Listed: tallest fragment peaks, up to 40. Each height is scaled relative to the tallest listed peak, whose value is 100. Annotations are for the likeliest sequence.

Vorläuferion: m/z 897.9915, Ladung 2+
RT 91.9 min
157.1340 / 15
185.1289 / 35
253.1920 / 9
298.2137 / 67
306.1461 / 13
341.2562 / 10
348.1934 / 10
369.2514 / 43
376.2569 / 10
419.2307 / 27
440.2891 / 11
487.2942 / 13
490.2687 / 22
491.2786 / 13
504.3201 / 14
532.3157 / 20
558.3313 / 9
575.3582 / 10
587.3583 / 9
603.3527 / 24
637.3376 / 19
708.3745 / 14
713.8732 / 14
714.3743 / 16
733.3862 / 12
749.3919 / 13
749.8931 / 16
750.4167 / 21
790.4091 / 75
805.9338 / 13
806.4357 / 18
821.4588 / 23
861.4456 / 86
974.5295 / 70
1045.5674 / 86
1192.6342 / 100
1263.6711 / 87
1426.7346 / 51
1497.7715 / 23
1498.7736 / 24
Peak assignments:
- a2, 157.1340
- b2, 185.1289
- b3, 298.2137
- int. AYA, 306.1461
- a4, 341.2562
- int. LAY, 348.1934
- b4, 369.2514
- y3, 376.2569
- int. LAYA, 419.2307
- a5, 504.3201
- b5, 532.3157
- a6, 575.3582
- b6, 603.3527
- y13^2, 713.8732
- y13^2 isotope, 714.3743
- y6, 733.3862
- y14^2, 749.3919
- y14^2 isotope, 749.8931
- b7, 750.4167
- y7, 790.4091
- y15^2, 805.9338
- y15^2 isotope, 806.4357
- b8, 821.4588
- y8, 861.4456
- y9, 974.5295
- y10, 1045.5674
- y11, 1192.6342
- y12, 1263.6711
- y13, 1426.7346
- y14, 1497.7715
- y14 isotope, 1498.7736
Peptide: ALLAYAFALAGNQDTKK - 99%
Calculated mass: 1793.9676 Da
Mass error: +0.5 ppm
Matched intensity: 90%
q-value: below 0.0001
Organism: Mus musculus
Neutral mass: 1793.968 Da
Order taken from the database: A1-L2, N12-D14, T15-K17

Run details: Species sampled: Mus musculus. Experimental condition: material: placental extracellular vesicles; time: embryonic day 10.5; extract: size exclusion chromatography EVs, gel band. Proteolytic enzyme: trypsin. The instrument was Orbitrap Fusion.